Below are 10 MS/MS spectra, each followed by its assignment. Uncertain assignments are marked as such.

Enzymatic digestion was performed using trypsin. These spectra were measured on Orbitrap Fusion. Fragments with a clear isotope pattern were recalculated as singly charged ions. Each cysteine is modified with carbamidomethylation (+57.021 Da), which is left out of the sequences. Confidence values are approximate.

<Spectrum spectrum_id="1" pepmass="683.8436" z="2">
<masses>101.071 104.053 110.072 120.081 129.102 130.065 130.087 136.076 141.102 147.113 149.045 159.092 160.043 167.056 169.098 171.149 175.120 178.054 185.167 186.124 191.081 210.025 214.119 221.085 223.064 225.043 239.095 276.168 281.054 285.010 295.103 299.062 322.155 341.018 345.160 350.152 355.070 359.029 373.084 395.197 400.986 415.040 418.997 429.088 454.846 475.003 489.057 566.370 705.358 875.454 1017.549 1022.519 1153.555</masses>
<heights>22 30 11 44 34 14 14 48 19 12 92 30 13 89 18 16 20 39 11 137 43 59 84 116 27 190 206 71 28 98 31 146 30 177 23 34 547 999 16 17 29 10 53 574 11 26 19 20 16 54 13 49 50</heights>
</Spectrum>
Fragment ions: imm(M) = 104.053; imm(F) = 120.081; y1 = 175.120; a2 = 186.124; b2 = 214.119; y2 = 276.168; b3 = 345.160; y6 = 705.358; y8 = 875.454; y9 = 1022.519; y10 = 1153.555
Top candidate: NVMFGINTVDTR (prob. 0.90)
Molecular formula: C58H95N17O19S
Matched intensity: 13%
Neutral mass: 1365.673 Da

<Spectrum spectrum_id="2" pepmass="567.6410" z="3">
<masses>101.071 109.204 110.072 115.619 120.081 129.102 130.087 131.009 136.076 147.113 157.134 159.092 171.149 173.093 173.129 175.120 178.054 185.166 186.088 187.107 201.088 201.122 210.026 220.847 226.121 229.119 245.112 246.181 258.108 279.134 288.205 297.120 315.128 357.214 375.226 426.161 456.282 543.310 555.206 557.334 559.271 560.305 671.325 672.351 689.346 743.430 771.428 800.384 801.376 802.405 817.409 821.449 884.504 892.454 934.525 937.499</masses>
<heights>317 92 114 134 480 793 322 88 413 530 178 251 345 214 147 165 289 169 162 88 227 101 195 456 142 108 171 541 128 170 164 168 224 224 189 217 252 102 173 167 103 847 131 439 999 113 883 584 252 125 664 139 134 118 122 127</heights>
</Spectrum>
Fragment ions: imm(Q) = 101.071; y1-18 = 129.102; y1-17 = 130.087; y1 = 147.113; int GQ = 186.088; a2 = 201.122; b2 = 229.119; y2 = 246.181; int QE = 258.108; int QEG-18 = 297.120; int QEG = 315.128; b3 = 357.214; y3 = 375.226; b4 = 456.282; b5 = 557.334; y5 = 560.305; b6 = 672.351; y6 = 689.346; a7 = 743.430; b7 = 771.428; y7-17 = 800.384; y7 = 817.409; b8 = 884.504
Top candidate: IDKVTDVLQEGQEVK (prob. 0.99)
Molecular formula: C73H125N19O27
Matched intensity: 59%
Neutral mass: 1699.901 Da

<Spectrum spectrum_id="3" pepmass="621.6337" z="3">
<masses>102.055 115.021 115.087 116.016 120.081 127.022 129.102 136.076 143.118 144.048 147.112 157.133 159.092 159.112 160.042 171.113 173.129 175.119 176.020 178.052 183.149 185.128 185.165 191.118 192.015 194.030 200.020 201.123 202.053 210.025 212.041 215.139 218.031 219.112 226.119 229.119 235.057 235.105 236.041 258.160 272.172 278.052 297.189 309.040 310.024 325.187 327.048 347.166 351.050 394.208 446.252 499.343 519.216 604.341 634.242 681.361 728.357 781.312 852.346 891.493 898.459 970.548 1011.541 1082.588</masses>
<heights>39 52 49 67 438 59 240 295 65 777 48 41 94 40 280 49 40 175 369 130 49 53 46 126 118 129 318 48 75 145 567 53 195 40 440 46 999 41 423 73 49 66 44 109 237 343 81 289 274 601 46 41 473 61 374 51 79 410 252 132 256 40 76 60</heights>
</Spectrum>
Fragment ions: imm(E) = 102.055; imm(F) = 120.081; y1 = 175.119; y3 = 347.166; y5 = 519.216; y6 = 634.242; b7 = 728.357; y7 = 781.312; y8 = 852.346; b9 = 898.459; b10 = 1011.541; b11 = 1082.588
Top candidate: VKAENADLGLAFDGDGDR (prob. 0.90)
Molecular formula: C78H123N23O30
Matched intensity: 25%
Neutral mass: 1861.879 Da

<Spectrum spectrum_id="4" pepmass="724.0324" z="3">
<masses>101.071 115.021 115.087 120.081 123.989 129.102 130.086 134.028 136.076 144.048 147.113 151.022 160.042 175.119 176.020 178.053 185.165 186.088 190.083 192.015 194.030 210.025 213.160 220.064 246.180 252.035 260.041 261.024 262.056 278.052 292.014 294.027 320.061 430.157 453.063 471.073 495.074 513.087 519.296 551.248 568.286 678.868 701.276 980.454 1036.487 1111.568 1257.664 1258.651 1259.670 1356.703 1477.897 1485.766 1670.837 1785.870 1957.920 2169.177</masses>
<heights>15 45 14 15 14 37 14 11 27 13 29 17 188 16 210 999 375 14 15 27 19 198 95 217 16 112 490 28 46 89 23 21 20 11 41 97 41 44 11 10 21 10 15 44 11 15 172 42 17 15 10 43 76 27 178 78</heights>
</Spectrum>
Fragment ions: imm(Q) = 101.071; y1-18 = 129.102; y1-17 = 130.086; y1 = 147.113; a2 = 185.165; b2 = 213.160; y2 = 246.180; int DGQE = 430.157; y4 = 519.296; y12^2 = 678.868; y11 = 1257.664; y13 = 1485.766; y15 = 1670.837; y16 = 1785.870; y18 = 1957.920
Top candidate: VIGDDGQEVPLGERGELCVK (prob. 0.90)
Molecular formula: C91H152N26O33S
Matched intensity: 25%
Neutral mass: 2169.075 Da

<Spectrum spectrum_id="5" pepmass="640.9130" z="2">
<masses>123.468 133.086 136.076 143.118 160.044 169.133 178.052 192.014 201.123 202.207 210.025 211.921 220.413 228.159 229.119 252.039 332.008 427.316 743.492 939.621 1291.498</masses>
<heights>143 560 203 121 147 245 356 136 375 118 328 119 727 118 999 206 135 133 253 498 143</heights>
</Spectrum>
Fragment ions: a2 = 201.123; b2 = 229.119; y7 = 743.492; y9 = 939.621
Top candidate: VEIPVLGSLILK (prob. 0.90)
Molecular formula: C61H109N13O16
Matched intensity: 35%
Neutral mass: 1279.811 Da

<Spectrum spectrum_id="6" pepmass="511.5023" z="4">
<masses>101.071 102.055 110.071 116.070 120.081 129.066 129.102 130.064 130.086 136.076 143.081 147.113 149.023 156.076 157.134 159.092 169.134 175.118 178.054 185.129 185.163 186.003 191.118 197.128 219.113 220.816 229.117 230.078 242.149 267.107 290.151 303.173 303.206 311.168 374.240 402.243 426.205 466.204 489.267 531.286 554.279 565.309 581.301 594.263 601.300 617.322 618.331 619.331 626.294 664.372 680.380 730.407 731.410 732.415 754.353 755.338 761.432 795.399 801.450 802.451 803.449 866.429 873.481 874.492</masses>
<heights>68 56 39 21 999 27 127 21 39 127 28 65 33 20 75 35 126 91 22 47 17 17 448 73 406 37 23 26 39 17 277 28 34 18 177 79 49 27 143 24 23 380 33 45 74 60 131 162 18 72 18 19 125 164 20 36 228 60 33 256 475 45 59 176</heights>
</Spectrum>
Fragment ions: imm(Q) = 101.071; a1 = 102.055; imm(H) = 110.071; imm(Y) = 136.076; y1 = 175.118; b2 = 267.107; b4 = 466.204; y4 = 581.301; b5 = 594.263; y5 = 680.380; y6 = 795.399; y7 = 866.429
Top candidate: EHQAQIQNDLADVDYKR (prob. 0.90)
Molecular formula: C86H135N27O31
Matched intensity: 9%
Neutral mass: 2041.980 Da

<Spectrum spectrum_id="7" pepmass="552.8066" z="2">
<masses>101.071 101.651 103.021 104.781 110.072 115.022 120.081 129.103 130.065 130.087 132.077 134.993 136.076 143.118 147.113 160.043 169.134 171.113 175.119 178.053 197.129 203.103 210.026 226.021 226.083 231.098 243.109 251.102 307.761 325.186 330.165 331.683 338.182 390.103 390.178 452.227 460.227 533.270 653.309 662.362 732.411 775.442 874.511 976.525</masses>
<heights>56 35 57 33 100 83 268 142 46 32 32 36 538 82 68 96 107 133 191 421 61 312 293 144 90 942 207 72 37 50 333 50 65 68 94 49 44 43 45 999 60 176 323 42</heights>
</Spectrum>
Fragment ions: imm(Y) = 136.076; y1 = 175.119; a2 = 203.103; b2 = 231.098; int PLN = 325.186; b3 = 330.165; y5^2 = 331.683; y2 = 338.182; y3 = 452.227; y5 = 662.362; y6 = 775.442; y7 = 874.511
Top candidate: TEVIPLNYR (prob. 0.99)
Molecular formula: C50H81N13O15
Matched intensity: 56%
Neutral mass: 1103.599 Da

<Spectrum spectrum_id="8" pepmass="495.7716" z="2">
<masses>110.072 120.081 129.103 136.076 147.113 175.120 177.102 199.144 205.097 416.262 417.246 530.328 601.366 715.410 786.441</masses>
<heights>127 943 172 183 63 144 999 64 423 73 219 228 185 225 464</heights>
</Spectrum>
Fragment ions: imm(F) = 120.081; y1 = 175.120; a2 = 177.102; b2 = 205.097; y3 = 417.246; y4 = 530.328; y5 = 601.366; y6 = 715.410; y7 = 786.441
Top candidate: GFANALLER (prob. 0.99)
Molecular formula: C44H71N13O13
Matched intensity: 85%
Neutral mass: 989.529 Da

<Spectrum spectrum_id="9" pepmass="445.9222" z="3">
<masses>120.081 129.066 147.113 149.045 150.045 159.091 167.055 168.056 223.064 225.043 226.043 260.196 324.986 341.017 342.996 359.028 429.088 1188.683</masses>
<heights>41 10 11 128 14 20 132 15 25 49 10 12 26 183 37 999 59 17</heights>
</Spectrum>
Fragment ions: imm(F) = 120.081; y11 = 1188.683
Top candidate: FTGRPLAFSALR (prob. 0.60)
Neutral mass: 1334.745 Da

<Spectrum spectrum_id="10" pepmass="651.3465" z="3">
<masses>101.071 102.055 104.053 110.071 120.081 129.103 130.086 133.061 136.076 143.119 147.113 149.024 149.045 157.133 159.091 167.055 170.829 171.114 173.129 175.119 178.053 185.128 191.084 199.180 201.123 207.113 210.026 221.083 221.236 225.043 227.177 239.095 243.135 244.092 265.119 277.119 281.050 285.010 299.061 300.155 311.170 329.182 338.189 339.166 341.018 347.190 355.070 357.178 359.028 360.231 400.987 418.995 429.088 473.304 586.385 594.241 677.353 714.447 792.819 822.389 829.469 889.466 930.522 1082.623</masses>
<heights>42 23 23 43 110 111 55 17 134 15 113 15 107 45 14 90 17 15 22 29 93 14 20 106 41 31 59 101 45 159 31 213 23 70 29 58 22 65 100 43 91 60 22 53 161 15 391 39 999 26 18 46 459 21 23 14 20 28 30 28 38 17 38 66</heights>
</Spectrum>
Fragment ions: imm(E) = 102.055; imm(H) = 110.071; y1-18 = 129.103; y1-17 = 130.086; imm(Y) = 136.076; y1 = 147.113; y2-17 = 201.123; b4^2 = 265.119; y4 = 360.231; y5 = 473.304; y6 = 586.385; y8 = 714.447; b7 = 822.389; y9 = 829.469; y10 = 930.522
Top candidate: YEVHHGVSITDGAIIAAAK (prob. 0.90)
Molecular formula: C87H138N24O27
Matched intensity: 15%
Neutral mass: 1951.018 Da